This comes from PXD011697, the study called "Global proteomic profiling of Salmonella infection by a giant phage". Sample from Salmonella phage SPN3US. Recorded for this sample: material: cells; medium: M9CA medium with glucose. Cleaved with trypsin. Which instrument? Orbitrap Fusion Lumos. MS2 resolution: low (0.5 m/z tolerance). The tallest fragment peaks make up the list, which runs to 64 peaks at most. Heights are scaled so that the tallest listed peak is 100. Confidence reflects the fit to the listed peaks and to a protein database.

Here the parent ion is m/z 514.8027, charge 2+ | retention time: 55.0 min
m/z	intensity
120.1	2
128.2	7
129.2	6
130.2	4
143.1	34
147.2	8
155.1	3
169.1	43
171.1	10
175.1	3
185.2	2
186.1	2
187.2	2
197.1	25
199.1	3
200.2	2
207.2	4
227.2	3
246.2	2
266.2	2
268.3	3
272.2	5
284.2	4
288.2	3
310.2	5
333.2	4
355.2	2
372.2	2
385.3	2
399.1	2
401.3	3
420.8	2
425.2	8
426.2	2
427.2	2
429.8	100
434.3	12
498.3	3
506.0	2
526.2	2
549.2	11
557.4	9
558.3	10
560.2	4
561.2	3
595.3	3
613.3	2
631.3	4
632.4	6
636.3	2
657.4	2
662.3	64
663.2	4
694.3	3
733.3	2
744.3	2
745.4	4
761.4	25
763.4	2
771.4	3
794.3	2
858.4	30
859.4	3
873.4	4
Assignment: GLPVLDTSVK
Certainty: confident
Modified residues: none | Formula: C46H81N11O15 | Calculated mass: 1027.5914 Da | Matched intensity: 59% | Protein match: Virion structural protein (SPN3US_0144, G5DEN7) | Location: 157-166 | Observed mass: 1027.591 Da
Fragment assignments:
  143.1 a2
  147.2 y1
  171.1 b2
  246.2 y2
  268.3 b3
  333.2 y3
  429.8 y8++
  434.3 y4
  549.2 y5
  595.3 b6
  662.3 y6
  663.2 y6 isotope
  744.3 y7-NH3
  761.4 y7
  858.4 y8
  859.4 y8 isotope